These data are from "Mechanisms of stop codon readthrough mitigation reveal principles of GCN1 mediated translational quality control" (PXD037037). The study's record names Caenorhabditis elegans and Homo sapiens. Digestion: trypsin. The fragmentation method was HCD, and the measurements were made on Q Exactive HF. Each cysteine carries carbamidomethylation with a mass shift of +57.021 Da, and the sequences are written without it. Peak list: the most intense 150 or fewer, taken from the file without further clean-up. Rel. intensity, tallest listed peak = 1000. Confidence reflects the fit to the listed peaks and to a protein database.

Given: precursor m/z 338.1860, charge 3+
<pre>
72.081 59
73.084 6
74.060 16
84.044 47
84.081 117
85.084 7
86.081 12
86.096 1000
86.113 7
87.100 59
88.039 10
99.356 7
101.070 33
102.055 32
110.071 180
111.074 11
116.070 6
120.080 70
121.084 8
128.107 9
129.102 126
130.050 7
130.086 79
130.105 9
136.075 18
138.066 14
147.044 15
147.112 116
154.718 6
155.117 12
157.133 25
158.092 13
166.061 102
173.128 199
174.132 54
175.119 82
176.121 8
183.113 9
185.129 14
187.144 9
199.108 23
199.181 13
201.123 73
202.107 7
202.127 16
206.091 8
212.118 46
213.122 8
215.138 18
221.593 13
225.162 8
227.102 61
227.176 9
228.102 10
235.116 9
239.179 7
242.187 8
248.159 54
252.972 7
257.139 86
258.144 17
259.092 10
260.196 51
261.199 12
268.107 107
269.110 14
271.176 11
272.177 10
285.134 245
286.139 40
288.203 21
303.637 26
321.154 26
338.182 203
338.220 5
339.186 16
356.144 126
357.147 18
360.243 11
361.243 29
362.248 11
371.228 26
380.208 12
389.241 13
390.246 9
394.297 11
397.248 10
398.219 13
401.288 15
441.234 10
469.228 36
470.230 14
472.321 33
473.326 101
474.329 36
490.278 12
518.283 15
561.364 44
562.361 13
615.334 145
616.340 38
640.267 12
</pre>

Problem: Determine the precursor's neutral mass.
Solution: Neutral mass: 1011.536 Da; formula: (m/z − 1.00728) × 3.

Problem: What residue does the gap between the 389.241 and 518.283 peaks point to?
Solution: The gap amounts to 129.042; the matching residue is glutamate (E) at residue mass 129.043.

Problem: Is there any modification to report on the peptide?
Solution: No, none.

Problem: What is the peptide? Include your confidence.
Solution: LFHPEELK
Confidence: 99%
Could also be: -

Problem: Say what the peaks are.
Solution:
| m/z | ion |
|---|---|
| 147.112 | y1 |
| 74.060 | y1^2 |
| 260.196 | y2 |
| 389.241 | y3 |
| 518.283 | y4 |
| 615.334 | y5 |
| 398.219 | b3 |
| 129.102 | y1-H2O |
| 130.086 | y1-NH3 |
| 242.187 | y2-H2O |
| 371.228 | y3-H2O |
| 441.234 | y7-H2O^2 |
| 380.208 | b3-H2O |
| 199.108 | internal PE-CO |
| 227.102 | internal PE |
| 235.116 | internal HP |
| 257.139 | internal FH-CO |
| 259.092 | internal EE |
| 285.134 | internal FH |
| 356.144 | internal PEE |
| 469.228 | internal PEEL |
| 84.044 | immonium E-H2O |
| 84.081 | immonium K-NH3 |
| 86.096 | immonium L/I |
| 102.055 | immonium E |
| 110.071 | immonium H |
| 120.080 | immonium F |
| 85.084 | immonium K-NH3 isotope |
| 87.100 | immonium L/I isotope |
| 111.074 | immonium H isotope |
| 121.084 | immonium F isotope |
| 130.105 | y1-H2O isotope |
| 228.102 | internal PE isotope |
| 258.144 | internal FH-CO isotope |
| 261.199 | y2 isotope |
| 286.139 | internal FH isotope |
| 357.147 | internal PEE isotope |
| 470.230 | internal PEEL isotope |
| 616.340 | y5 isotope |

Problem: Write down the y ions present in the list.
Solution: y1, y2, y3, y4 and y5.

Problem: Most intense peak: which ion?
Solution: You are looking at immonium L/I at m/z 86.096, which corresponds to the immonium ion of leucine or isoleucine.

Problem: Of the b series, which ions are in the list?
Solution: b3.